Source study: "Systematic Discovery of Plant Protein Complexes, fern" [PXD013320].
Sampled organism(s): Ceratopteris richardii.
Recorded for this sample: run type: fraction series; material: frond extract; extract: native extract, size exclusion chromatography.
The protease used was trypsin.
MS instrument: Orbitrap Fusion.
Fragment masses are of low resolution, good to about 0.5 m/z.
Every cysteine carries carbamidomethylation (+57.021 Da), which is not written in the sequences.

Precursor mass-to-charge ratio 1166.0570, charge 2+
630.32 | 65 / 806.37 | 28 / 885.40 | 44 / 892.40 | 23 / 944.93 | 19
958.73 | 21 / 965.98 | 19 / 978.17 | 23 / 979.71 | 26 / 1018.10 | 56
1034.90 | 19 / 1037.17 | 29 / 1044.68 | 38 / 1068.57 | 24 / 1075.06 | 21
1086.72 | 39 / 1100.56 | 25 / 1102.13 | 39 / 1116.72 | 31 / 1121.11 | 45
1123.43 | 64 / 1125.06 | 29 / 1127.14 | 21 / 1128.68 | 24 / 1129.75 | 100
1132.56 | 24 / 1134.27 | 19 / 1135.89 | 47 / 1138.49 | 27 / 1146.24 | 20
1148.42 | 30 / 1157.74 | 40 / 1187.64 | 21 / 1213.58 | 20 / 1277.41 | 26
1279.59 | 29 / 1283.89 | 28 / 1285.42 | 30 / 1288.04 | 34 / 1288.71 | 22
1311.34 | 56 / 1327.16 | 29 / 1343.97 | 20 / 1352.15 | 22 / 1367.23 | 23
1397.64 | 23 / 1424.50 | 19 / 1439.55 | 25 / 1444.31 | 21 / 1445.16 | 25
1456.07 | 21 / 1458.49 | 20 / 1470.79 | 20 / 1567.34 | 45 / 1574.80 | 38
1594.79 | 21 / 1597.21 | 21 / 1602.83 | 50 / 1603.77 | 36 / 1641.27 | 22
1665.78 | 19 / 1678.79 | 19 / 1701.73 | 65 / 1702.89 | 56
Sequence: NEFFVTGESYAGHYVPAVTSR (confidence 90%)
Modified residues: none
Chemical formula: C106H151N27O33
Monoisotopic mass: 2330.0968 Da
Share of listed intensity explained: 19%
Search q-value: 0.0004
Protein: Carboxypeptidase (KP509_28G050100, A0A8T2RDB9)
Observed mass: 2330.099 Da
Peak identities:
- 1701.73: b15
- 630.32: y6
- 1702.89: b15 isotope
- 1602.83: b14
- 1157.74: y11
- 1086.72: y10
- 1044.68: y19^2+
- 1603.77: b14 isotope